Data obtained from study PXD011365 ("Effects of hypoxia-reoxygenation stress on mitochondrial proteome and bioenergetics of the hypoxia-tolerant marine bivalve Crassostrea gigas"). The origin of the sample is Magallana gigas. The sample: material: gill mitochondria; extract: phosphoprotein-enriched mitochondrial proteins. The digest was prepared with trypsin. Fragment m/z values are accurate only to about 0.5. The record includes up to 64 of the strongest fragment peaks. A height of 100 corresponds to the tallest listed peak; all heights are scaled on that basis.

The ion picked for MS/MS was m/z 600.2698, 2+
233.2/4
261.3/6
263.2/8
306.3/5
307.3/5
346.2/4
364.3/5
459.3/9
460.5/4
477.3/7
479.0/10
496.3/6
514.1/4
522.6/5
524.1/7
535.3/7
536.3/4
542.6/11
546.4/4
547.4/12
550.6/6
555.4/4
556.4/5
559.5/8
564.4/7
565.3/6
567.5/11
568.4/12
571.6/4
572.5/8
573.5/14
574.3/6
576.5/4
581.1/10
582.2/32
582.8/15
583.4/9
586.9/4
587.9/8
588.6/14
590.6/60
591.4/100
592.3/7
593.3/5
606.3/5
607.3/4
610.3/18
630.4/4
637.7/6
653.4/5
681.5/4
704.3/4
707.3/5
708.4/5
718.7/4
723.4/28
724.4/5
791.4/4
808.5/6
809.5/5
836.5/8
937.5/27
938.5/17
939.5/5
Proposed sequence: DM[Oxidation]TLLNSM[Oxidation]DK (high)
Modifications: oxidation on M2 and oxidation on M8 | Molecular formula: C47H82N12O20S2 | Calculated mass: 1198.5210 Da | Precursor error: +3.4 ppm | Bond coverage: 6 of 9 | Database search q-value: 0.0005 | Order taken from the database: D1-M2, M8-K10
What each peak is: 591.4 precursor-H2O++, 723.4 y6+, 937.5 y8+, 610.3 y5+, 459.3 b4-H2O+, 836.5 y7+, 263.2 b2+, 477.3 b4+, 496.3 y4+, 724.4 y6+ isotope, 364.3 b3+, 791.4 b7+, 346.2 b3-H2O+